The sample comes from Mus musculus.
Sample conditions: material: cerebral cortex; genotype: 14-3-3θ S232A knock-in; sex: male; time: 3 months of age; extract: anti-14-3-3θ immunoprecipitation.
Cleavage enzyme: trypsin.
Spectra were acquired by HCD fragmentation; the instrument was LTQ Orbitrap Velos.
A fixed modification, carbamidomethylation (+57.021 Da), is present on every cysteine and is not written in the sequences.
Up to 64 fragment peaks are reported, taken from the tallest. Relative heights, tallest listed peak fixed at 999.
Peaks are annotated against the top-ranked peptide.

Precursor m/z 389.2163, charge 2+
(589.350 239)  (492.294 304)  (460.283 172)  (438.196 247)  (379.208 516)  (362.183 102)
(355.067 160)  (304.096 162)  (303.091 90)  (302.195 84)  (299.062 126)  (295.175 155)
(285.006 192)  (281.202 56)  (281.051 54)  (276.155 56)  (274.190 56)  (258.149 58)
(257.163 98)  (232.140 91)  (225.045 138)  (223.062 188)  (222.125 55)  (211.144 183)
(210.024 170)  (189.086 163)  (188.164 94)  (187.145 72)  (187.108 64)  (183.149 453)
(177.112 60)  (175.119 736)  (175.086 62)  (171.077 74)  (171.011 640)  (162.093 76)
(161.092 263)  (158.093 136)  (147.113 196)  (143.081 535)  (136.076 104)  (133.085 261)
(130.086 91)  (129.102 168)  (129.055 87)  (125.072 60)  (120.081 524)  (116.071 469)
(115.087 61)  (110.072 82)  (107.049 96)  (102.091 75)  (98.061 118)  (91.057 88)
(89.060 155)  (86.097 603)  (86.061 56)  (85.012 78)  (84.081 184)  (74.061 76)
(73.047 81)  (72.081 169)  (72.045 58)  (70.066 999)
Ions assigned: y1 +R at 175.119; y2 +G at 232.140; y3 +F at 379.208; y4 +L at 492.294; y5 +P at 589.350; y5^2 at 295.175; b2 +ST at 189.086; y1-NH3 at 158.093; y3-NH3 at 362.183; b2-H2O at 171.077; a2 at 161.092; a3 at 258.149; internal PL-CO at 183.149; internal PL at 211.144; immonium P at 70.066; immonium T at 74.061; immonium L/I at 86.097; immonium F at 120.081
Putative IDs:
- STPLFGR 95%
Calculated monoisotopic mass: 776.4181 Da
Share of listed intensity explained: 47%
Bonds covered: 5 of 6
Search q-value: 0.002
Measured neutral mass: 776.418 Da
Order not fixed by the main ion series: S1-T2